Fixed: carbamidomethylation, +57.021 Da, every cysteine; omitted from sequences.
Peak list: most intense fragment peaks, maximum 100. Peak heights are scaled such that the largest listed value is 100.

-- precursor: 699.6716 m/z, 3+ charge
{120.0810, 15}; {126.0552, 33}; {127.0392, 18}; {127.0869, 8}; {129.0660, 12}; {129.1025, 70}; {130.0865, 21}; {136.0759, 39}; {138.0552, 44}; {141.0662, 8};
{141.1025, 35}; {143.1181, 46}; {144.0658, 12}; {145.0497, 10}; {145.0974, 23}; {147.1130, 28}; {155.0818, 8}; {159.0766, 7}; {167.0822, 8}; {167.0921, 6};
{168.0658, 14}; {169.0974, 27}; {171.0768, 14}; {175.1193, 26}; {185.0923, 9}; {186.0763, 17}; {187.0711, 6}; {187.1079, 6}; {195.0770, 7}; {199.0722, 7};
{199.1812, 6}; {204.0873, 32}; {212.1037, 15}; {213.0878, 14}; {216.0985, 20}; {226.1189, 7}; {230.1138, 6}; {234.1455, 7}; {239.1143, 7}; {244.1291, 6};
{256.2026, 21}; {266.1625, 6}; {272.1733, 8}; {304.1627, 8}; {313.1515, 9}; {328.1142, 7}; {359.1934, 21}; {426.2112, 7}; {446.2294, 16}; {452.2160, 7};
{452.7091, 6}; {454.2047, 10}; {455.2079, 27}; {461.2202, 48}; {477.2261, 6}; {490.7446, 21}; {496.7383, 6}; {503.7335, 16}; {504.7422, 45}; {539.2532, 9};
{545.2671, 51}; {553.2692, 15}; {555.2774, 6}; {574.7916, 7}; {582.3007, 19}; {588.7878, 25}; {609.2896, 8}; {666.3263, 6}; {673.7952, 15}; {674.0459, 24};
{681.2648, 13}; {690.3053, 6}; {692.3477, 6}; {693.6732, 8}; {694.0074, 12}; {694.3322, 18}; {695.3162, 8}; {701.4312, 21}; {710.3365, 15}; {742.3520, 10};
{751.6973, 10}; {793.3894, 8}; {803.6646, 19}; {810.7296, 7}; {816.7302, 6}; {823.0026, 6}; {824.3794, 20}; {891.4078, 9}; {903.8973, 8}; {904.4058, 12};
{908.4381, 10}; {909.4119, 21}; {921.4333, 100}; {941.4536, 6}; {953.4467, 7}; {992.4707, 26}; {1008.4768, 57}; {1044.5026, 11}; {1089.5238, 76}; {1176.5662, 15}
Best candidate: TNTHKPDDVPAPNTYSPDK (confidence 99%)
PTMs: none; Formula: C90H137N25O33; Calculated monoisotopic mass: 2095.9811 Da; Explained intensity: 58%; Bonds covered: 13 of 18; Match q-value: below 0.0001; Measured neutral mass: 2095.993 Da; Residues whose order the peaks leave open: T1-N2, T3-H4, P6-D8, P17-D18
Marked peaks: 129.1025 (y1-H2O) | 130.0865 (y1-NH3) | 136.0759 (immonium Y) | 141.1025 (int. PA-CO) | 147.1130 (y1) | 167.0822 (int. SP-H2O) | 169.0974 (int. PA) | 185.0923 (int. SP) | 199.0722 (b2-NH3) | 212.1037 (int. PN) | 213.0878 (int. PD) | 216.0985 (b2) | 239.1143 (int. TH) | 244.1291 (y2-H2O) | 266.1625 (int. HK) | 313.1515 (int. PNT) | 328.1142 (int. PDD) | 359.1934 (y3) | 426.2112 (a4) | 446.2294 (y4) | 452.2160 (y8-H2O++) | 452.7091 (y8-NH3++) | 454.2047 (b4) | 455.2079 (b8++) | 461.2202 (y8++) | 496.7383 (y9++) | 504.7422 (b9++) | 545.2671 (y10++) | 553.2692 (b10++) | 582.3007 (b5) | 588.7878 (b11++) | 609.2896 (y5) | 694.3322 (b13++) | 710.3365 (y6) | 824.3794 (y7) | 904.4058 (y8-NH3) | 909.4119 (b8) | 921.4333 (y8) | 941.4536 (y17++) | 992.4707 (y9) | 1008.4768 (b9) | 1089.5238 (y10) | 1176.5662 (b11)

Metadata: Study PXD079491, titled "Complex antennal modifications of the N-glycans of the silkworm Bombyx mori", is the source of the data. The sample originates from Bombyx mori. Peptides were generated by digestion with trypsin. These are HCD spectra acquired on Q Exactive HF.